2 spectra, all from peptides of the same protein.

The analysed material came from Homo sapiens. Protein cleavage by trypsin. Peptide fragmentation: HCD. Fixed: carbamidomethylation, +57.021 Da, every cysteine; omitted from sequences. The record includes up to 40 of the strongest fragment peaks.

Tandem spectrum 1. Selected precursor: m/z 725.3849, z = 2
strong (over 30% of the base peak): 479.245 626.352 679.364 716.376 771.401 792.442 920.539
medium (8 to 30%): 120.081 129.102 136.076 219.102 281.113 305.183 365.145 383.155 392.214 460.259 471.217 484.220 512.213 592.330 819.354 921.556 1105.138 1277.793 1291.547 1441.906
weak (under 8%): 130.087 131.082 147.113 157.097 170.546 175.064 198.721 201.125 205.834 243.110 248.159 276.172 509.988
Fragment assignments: 147.113 y1, 248.159 y2, 305.183 y3, 392.214 y4, 479.245 y5, 592.330 y6, 679.364 y7, 792.442 y8, 920.539 y9, 626.352 y12^2+, 383.155 b4, 771.401 b7, 129.102 y1-H2O, 130.087 y1-NH3, 365.145 b4-H2O, 512.213 b5-H2O, 716.376 p-H2O^2+, 201.125 LS internal, 276.172 FK internal, 120.081 F immonium
Proposed sequence: [-17.0265]-QSPSFKLSLSSGTK
Reliability: very high, 99%
Not ruled out: -

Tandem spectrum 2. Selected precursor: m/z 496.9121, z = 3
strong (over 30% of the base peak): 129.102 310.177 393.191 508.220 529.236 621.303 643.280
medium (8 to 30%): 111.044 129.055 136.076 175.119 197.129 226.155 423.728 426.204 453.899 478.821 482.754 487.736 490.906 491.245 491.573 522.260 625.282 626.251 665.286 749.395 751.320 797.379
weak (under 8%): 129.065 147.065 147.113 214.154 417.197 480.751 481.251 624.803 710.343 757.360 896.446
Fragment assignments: 175.119 y1, 393.191 y3, 508.220 y4, 621.303 y5, 749.395 y6, 423.728 y7^2+, 480.751 y8^2+, 453.899 y11^3+, 529.236 b4, 643.280 b5, 626.251 b5-NH3, 426.204 b7-NH3^2+, 490.906 p-H2O^3+, 226.155 PK internal, 481.251 y8^2+ isotope, 491.245 p-H2O^3+ isotope
Proposed sequence: ERQDNPKLDSMR
Reliability: very high, 99%
Not ruled out: -

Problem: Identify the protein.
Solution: Serine/threonine-protein phosphatase 4 regulatory subunit 3A (PPP4R3A, Q6IN85).

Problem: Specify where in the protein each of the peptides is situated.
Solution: ERQDNPKLDSMR (649-660), QSPSFKLSLSSGTK (740-753).

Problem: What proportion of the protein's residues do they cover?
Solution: Coverage 3% (26/833 residues).